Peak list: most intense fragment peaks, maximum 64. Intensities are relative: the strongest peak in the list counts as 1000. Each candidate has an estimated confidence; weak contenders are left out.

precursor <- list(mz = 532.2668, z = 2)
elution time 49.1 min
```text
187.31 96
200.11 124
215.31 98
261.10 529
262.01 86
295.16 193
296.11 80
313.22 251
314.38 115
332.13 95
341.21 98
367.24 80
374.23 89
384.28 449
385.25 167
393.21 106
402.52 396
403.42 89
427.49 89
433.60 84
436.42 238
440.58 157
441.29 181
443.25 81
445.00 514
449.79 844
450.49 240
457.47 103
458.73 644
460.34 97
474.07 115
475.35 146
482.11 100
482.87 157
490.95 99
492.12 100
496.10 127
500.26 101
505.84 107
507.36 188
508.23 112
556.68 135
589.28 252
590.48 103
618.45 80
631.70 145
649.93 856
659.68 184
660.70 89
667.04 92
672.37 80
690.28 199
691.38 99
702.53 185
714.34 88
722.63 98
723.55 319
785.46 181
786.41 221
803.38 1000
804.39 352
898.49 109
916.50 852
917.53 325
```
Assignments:
261.10	y2 +LE
374.23	y3 +L
475.35	y4 +T
460.34	y8++
589.28	b6
690.28	b7 +T
803.38	b8 +L
916.50	b9 +L
458.73	b9++
672.37	b7-H2O
785.46	b8-H2O
786.41	b8-NH3
898.49	b9-H2O
590.48	b6 13C
691.38	b7 13C
804.39	b8 13C
917.53	b9 13C
First choice: GSKNSDTLLE (99%)
PTMs: none
Chemical formula: C43H74N12O19
Monoisotopic mass: 1062.5193 Da
Backbone bonds with an ion: 5 of 9
From protein: Protein transport protein sec31 (sec31, O13637)

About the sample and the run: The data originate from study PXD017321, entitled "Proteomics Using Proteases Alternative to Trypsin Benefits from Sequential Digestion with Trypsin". Material from Schizosaccharomyces pombe OY26 was analysed. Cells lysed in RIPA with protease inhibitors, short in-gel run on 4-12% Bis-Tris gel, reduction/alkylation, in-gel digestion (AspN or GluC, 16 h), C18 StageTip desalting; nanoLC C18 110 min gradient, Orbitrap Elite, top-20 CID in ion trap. Sample conditions: strain: oy26; material: whole cell lysate; extract: in-gel digest with GluC. Proteins were subjected to digestion with Glu-C. Recorded with CID fragmentation (instrument: LTQ Orbitrap Elite). Fragment m/z values are accurate only to about 0.5.